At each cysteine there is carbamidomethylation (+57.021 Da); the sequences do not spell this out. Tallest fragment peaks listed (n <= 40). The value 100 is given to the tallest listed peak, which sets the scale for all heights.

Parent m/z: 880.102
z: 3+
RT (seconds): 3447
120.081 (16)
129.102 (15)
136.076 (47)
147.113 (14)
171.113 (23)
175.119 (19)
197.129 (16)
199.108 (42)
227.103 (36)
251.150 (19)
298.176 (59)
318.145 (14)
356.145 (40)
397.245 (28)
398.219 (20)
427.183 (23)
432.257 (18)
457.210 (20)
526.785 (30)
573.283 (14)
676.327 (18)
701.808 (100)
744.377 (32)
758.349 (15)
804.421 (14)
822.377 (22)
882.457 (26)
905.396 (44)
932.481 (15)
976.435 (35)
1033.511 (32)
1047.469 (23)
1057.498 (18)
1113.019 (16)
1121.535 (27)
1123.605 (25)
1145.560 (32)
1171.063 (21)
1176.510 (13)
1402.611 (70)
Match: TPVVQDLELGALPEEAAGGDEDREK (0.99)
PTMs: none
Formula: C111H180N30O44
Bonds covered: 15 of 24
Protein match: Myosin IXb (Myo9b, E9PZW8)
Location: 1910-1934
Protein's organism: Mus musculus
Precursor neutral mass: 2637.284 Da
Peak assignments: y1-H2O (129.10); y1 (147.11); a2 (171.11); PV internal (197.13); b2 (199.11); PE internal (227.10); b3 (298.18); PEE internal (356.15); b4 (397.25); PEEA internal (427.18); y3 (432.26); y5 (676.33); y13^2+ (701.81); y14^2+ (758.35); y16^2+ (822.38); b8 (882.46); y8 (905.40); y9 (976.44); y10 (1047.47); y20^2+ (1057.50); y21-NH3^2+ (1113.02); y21^2+ (1121.54); b11 (1123.61); y22^2+ (1171.06); y11 (1176.51); y13 (1402.61)

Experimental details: The analysed material came from Mus musculus. Sample conditions: strain: T. gondii ME49 expressing GFP and luciferase; material: bone marrow-derived dendritic cells; treatment: Toxoplasma gondii infection; time: 2 h post-infection. The sample was digested using trypsin. Acquisition details: instrument Q Exactive HF, fragmentation HCD.